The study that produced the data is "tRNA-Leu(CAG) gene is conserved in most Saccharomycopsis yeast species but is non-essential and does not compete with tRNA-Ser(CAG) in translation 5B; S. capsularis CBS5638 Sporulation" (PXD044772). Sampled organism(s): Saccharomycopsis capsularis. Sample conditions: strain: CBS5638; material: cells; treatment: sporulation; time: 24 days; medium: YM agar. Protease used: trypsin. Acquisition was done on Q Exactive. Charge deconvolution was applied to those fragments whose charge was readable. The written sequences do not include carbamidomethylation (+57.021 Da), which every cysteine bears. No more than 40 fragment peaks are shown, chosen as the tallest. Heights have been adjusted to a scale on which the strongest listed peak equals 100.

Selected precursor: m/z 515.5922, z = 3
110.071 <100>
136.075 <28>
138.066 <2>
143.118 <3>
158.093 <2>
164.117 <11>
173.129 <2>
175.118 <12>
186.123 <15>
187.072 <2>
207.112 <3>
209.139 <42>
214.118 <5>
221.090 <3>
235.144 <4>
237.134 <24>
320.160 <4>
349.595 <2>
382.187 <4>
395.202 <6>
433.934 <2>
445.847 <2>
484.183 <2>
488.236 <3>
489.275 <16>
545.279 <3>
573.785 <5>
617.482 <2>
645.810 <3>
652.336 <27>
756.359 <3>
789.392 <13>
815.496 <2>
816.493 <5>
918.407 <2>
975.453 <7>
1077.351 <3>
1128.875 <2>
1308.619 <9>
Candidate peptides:
  HVYGLGEHYNSLR [99%]
Mods: none
Mass error: +1.0 ppm
Backbone bonds with an ion: 6 of 12
From protein: Otu2 protein (DASC09_020400, A0AAV5QK11)
Residues: 292-304
Stretches of unproven order: H1-V2, Y3-L5, G6-E7, N10-L12
Fragment matches: {"175.118": "y1", "489.275": "y4", "652.336": "y5", "789.392": "y6", "395.202": "y6 2+", "975.453": "y8", "488.236": "y8 2+", "1308.619": "y11", "237.134": "b2", "756.359": "b7", "158.093": "y1-NH3", "645.810": "y11-H2O 2+", "382.187": "b3-H2O", "209.139": "a2", "187.072": "internal GE", "221.090": "internal YG", "320.160": "internal VYG", "110.071": "imm. H", "136.075": "imm. Y"}